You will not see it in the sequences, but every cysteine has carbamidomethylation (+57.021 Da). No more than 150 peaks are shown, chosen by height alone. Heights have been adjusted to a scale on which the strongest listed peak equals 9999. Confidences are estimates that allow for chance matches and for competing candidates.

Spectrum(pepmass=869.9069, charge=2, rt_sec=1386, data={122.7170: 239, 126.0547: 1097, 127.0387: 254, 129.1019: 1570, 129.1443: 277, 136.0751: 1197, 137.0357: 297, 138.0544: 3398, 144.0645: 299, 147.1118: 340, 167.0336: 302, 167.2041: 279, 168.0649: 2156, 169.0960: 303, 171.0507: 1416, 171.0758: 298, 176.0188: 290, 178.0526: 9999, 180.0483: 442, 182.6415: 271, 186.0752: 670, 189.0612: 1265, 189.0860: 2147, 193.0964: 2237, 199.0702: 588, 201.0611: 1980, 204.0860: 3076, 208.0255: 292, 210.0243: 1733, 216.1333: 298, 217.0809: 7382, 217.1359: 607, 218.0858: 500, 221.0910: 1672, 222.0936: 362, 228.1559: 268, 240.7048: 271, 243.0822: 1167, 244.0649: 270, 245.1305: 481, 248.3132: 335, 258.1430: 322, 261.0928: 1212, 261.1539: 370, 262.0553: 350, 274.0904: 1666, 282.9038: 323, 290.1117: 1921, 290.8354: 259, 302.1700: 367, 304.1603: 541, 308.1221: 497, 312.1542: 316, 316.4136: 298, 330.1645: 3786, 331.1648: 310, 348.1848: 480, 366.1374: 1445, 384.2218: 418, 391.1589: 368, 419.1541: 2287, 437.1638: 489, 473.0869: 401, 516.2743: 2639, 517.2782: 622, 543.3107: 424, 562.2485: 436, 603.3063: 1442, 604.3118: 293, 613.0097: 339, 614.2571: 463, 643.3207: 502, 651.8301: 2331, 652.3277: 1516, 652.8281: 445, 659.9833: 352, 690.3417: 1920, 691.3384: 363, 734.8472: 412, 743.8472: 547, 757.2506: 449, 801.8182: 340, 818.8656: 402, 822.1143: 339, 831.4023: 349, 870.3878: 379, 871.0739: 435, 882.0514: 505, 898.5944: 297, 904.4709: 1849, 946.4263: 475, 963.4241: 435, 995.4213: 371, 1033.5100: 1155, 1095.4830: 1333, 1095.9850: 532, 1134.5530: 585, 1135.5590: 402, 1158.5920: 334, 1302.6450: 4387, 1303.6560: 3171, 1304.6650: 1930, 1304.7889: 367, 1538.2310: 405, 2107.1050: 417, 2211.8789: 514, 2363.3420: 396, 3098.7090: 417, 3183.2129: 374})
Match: GYSEPATETLSSPASKN (confidence 0.99)
Theoretical neutral mass: 1737.8057 Da
Precursor mass error: -3.7 ppm
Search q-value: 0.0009
Source protein: Protein HEG homolog 1 (HEG1, A0A9L0S3K4)
Residues: 394-410
Organism: Equus caballus
Measured neutral mass: 1737.799 Da
Peptide ends: one end was not made by the enzyme
Order not shown by the fragments: G1-Y2, P5-A6, T9-L10, P13-A14, K16-N17
Annotated peaks:
Y immonium	136.0751
a2	193.0964
b2	221.0910
b2 13C	222.0936
y2	261.1539
b3-H2O	290.1117
internal-TLS	302.1700
b3	308.1221
y3	348.1848
internal-PASK	384.2218
b4-H2O	419.1541
b4	437.1638
y5	516.2743
y5 13C	517.2782
y6	603.3063
y6 13C	604.3118
y13++	651.8301
y13++ 13C	652.3277
y13++ 13C2	652.8281
y7	690.3417
y9	904.4709
y10	1033.5100
y11	1134.5530
y11 13C	1135.5590
y13	1302.6450
y13 13C	1303.6560
y13 13C2	1304.6650

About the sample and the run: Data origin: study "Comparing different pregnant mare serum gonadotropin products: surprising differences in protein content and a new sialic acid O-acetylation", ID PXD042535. Species: Equus caballus. The sample: material: pregnant mare serum gonadotropin product; product: company B. The proteins were cleaved with trypsin. The measurements were made on Q Exactive.